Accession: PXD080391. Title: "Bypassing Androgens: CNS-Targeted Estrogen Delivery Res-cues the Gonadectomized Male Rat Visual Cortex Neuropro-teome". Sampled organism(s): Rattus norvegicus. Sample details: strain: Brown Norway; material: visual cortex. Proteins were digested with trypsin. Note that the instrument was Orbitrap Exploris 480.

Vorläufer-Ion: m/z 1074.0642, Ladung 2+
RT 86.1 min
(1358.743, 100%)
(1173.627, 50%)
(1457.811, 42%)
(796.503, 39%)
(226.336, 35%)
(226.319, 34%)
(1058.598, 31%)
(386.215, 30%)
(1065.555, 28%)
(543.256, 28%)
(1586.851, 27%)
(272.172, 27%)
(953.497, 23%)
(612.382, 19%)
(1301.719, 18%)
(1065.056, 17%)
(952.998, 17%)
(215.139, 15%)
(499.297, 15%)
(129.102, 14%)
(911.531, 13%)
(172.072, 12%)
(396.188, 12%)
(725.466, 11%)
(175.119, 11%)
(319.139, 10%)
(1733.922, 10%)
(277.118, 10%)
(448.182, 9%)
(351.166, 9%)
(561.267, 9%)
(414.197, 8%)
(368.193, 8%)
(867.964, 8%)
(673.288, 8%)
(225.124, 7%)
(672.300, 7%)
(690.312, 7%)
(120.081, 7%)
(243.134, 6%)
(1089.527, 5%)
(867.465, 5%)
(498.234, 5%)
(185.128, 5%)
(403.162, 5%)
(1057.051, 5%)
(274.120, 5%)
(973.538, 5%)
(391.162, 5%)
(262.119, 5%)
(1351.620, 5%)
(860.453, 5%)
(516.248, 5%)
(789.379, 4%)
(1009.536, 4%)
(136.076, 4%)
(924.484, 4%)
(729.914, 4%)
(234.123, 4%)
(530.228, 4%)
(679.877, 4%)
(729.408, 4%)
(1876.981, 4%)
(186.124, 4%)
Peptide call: EIGNFEVGKDFDALLINPR [confident, 99%]
PTMs: none
Monoisotopic mass: 2146.1059 Da
Neutral mass: 2146.114 Da
Order not shown by the fragments: none
Ion assignments: 120.081 immonium F, 172.072 internal GN, 175.119 y1, 185.128 internal AL, 186.124 internal GK, 215.139 a2, 225.124 b2-H2O, 234.123 internal NF-CO, 243.134 b2, 262.119 internal NF, 272.172 y2, 277.118 internal FE, 319.139 internal GNF, 386.215 y3, 391.162 internal NFE, 396.188 b4-H2O, 414.197 b4, 448.182 internal GNFE, 499.297 y4, 543.256 b5-H2O, 561.267 b5, 612.382 y5, 672.300 b6-H2O, 673.288 b6-NH3, 679.877 y12^2, 690.312 b6, 725.466 y6, 729.408 y13^2, 729.914 y13^2 isotope, 789.379 b7, 796.503 y7, 867.465 y15^2, 867.964 y15^2 isotope, 911.531 y8, 924.484 y16^2, 952.998 y17^2, 953.497 y17^2 isotope, 1009.536 y18^2, 1058.598 y9, 1065.056 p-H2O^2, 1065.555 p-NH3^2, 1089.527 b10, 1173.627 y10, 1301.719 y11, 1351.620 b12, 1358.743 y12, 1457.811 y13, 1586.851 y14, 1733.922 y15